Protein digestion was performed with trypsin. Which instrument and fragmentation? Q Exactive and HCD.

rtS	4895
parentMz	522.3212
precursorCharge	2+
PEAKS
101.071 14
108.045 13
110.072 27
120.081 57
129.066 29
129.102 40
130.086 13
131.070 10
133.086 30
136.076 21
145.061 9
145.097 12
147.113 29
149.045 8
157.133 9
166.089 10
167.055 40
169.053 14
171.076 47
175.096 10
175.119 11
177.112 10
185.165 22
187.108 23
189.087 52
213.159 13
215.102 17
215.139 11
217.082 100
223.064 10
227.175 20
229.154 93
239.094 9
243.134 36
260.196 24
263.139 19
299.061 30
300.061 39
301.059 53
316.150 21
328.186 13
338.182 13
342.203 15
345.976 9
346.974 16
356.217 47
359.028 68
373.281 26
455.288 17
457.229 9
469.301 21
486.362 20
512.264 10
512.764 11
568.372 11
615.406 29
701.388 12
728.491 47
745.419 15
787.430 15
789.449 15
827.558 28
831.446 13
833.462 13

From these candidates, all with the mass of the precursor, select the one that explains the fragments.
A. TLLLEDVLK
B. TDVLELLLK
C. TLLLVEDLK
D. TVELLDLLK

Answer B: TDVLELLLK. b and y ions with a match: 3 for A, 9 for B, 3 for C and 3 for D.

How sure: almost certain, 99%
Interpreted peaks: 147.113 y1, 260.196 y2, 373.281 y3, 486.362 y4, 615.406 y5, 728.491 y6, 827.558 y7, 217.082 b2, 316.150 b3, 129.102 y1-18, 130.086 y1-17, 189.087 a2, 328.186 int DVL, 342.203 int VLE, 356.217 int LEL, 455.288 int VLEL, 457.229 int DVLE, 469.301 int LELL